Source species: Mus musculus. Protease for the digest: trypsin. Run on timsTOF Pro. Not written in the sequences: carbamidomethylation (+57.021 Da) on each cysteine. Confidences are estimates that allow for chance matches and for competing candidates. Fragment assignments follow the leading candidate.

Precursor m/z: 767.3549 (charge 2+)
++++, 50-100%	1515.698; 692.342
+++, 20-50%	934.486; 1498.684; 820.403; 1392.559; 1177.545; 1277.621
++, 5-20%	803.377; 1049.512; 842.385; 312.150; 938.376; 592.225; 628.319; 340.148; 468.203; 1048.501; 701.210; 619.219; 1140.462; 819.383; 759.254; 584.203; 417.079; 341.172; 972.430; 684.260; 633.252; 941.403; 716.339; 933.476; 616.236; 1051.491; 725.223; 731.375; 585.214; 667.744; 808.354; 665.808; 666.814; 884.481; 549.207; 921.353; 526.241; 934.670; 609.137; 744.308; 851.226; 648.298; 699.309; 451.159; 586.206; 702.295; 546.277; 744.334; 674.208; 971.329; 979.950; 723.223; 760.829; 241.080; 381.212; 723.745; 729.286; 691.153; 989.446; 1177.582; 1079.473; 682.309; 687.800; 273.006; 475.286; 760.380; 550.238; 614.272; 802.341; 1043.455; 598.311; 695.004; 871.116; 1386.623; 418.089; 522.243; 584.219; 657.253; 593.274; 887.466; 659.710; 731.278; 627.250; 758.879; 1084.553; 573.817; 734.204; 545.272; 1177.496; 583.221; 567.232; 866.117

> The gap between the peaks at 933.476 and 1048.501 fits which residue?
They sit 115.025 apart, and that matches aspartate (D) (residue mass 115.027).

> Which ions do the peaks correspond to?
* 545.272 = y5
* 692.342 = y6
* 820.403 = y7
* 933.476 = y8
* 1048.501 = y9
* 1177.545 = y10
* 842.385 = b7
* 989.446 = b8
* 803.377 = y7-NH3
* 241.080 = b2-NH3
* 340.148 = b3-NH3
* 468.203 = b4-H2O
* 583.221 = b5-H2O
* 584.219 = b5-NH3
* 972.430 = b8-NH3

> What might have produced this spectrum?
QEVEDLQFQAGNR 90%

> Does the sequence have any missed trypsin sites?
No missed cleavages.

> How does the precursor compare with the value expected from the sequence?
The error is -17.4 ppm relative to the theoretical m/z of 767.3682.